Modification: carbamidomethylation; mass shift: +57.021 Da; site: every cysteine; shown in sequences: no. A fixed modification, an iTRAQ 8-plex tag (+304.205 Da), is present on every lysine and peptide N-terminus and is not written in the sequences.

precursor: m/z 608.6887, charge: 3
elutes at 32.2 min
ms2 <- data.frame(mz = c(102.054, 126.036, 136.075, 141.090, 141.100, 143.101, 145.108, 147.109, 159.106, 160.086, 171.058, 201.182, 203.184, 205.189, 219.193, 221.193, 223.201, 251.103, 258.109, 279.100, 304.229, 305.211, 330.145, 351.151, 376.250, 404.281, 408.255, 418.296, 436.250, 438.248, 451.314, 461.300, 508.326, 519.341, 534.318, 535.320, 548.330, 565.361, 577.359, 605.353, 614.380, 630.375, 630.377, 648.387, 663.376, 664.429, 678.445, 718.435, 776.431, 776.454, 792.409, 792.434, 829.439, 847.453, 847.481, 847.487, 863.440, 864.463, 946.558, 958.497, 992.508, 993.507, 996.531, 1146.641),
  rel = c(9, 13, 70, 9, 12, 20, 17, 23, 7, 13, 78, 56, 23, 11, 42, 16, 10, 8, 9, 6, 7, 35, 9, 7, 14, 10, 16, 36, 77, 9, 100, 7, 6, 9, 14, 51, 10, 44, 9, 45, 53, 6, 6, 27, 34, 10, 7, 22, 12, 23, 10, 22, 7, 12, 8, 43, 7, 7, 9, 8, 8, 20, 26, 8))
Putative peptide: LTEQAVEAINK
Est. probability: 0.99
Also possible: nothing close
Mods: only the fixed ones | Elemental formula: C66[13C]14H138N20[15N]2O25 | Monoisotopic mass: 1823.0614 Da | Precursor mass error: -9.4 ppm | Share of listed intensity explained: 24% | Cleavages seen: 9 of 10 | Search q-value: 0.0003 | Taxon: Mus musculus | Order not fixed by the main ion series: E7-A8
Peaks accounted for:
Imm-E: 102.05
cleaved tag: 305.21
b1: 418.30
y1: 451.31
b2: 519.34
y2-NH3: 548.33
y2: 565.36
b3-H2O: 630.38
b3: 648.39
y3: 678.45
b4: 776.45
b5: 847.48
b6: 946.56
b8: 1146.64

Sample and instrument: The sample is from Mus musculus. Conditions of this sample: material: cultured fibroblast cells; time: 24 h treatment; medium: DMEM with 10% fetal bovine serum; mixed in run: normal NIH-3T3 and Ras-transformed NIH-3T3 cells treated with vehicle (DMSO), geldanamycin, PU-H71 or pochoxime A. Protease for the digest: trypsin. Instrument used: TripleTOF 5600.